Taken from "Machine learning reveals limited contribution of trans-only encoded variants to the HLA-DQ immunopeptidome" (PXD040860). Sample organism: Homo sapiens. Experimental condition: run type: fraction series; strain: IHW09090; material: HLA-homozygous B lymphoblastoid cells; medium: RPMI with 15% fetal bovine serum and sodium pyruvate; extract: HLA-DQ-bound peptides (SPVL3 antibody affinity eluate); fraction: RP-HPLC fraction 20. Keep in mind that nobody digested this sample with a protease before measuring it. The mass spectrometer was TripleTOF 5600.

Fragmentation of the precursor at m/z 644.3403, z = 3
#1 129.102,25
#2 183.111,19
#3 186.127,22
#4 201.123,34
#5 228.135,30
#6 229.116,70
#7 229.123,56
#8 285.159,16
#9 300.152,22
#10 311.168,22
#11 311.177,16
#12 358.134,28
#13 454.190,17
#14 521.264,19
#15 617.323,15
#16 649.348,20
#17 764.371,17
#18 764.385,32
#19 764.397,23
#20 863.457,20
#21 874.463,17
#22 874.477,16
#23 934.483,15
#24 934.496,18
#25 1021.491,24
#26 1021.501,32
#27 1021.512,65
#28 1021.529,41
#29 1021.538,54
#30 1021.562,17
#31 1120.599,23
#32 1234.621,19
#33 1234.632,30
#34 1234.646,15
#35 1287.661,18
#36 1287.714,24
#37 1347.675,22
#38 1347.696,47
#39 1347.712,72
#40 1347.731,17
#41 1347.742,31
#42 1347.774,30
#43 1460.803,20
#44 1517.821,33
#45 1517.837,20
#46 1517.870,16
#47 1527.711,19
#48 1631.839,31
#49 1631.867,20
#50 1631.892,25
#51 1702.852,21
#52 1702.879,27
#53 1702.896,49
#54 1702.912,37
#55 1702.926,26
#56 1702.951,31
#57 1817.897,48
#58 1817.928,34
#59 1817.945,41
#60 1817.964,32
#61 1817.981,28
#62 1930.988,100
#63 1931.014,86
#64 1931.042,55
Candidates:
- IDANGILNVSAVDKSTGKE - 99%
Chemical formula: C81H139N23O31
Mass error: -0.9 ppm
Cleavages seen: 14 of 18
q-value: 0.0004
From protein: Heat shock cognate 71 kDa protein (HSPA8, P11142)
Location: 480-498
Taxon: Homo sapiens
Measured neutral mass: 1929.999 Da
Fragment matches: 201.123 -> a(2); 229.116 -> b(2); 285.159 -> int(NGI); 300.152 -> b(3); 358.134 -> int(DANG); 454.190 -> b(5)-NH3; 521.264 -> y(5); 649.348 -> y(6); 764.385 -> y(7); 863.457 -> y(8); 934.483 -> y(9); 1021.512 -> y(10); 1120.599 -> y(11); 1234.632 -> y(12); 1347.712 -> y(13); 1460.803 -> y(14); 1517.821 -> y(15); 1631.867 -> y(16); 1702.896 -> y(17); 1817.928 -> y(18); 1931.014 -> parent